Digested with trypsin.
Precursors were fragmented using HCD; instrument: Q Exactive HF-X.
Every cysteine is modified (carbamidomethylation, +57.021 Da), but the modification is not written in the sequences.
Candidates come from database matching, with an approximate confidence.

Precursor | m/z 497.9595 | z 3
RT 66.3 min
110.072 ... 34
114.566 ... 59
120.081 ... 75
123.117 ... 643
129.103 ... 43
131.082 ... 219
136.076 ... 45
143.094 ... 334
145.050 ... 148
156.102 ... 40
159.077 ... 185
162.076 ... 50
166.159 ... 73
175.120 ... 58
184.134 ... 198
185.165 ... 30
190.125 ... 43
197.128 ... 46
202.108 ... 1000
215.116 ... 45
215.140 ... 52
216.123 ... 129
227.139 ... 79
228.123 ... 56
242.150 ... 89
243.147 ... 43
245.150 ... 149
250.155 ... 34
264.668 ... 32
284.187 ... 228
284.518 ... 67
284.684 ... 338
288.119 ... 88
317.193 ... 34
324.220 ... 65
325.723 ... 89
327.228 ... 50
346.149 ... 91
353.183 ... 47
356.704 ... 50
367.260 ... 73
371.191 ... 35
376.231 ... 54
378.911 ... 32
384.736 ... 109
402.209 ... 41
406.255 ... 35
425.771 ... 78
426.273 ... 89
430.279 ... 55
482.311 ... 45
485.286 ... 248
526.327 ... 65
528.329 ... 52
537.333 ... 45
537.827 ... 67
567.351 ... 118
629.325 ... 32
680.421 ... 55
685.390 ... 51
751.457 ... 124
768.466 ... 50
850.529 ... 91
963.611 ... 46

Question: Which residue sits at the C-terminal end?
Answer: Arginine (R)

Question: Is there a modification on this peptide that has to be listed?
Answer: No modification to report.

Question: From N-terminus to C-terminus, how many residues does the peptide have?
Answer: The peptide is 14 residues long.

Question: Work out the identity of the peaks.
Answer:
- a2, 131.082
- b2, 159.077
- y7, 751.457
- y8, 850.529
- b3, 288.119
- y8 2+, 425.771
- y10-NH3 2+, 537.827
- y1, 175.120
- y6, 680.421
- y4, 430.279
- y7 2+, 376.231
- y9, 963.611
- y9 2+, 482.311
- y3, 317.193
- imm(H), 110.072

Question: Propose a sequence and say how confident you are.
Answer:
1) SAELQLVALHLAAR (almost certain, 99%)

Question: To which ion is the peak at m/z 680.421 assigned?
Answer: Ion: y6. m/z: 680.421. Corresponds to the last 6 residues (LHLAAR), charge 1+.

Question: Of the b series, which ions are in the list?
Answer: b2 and b3.

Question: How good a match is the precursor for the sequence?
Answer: Expected m/z 497.9596; deviation -0.2 ppm.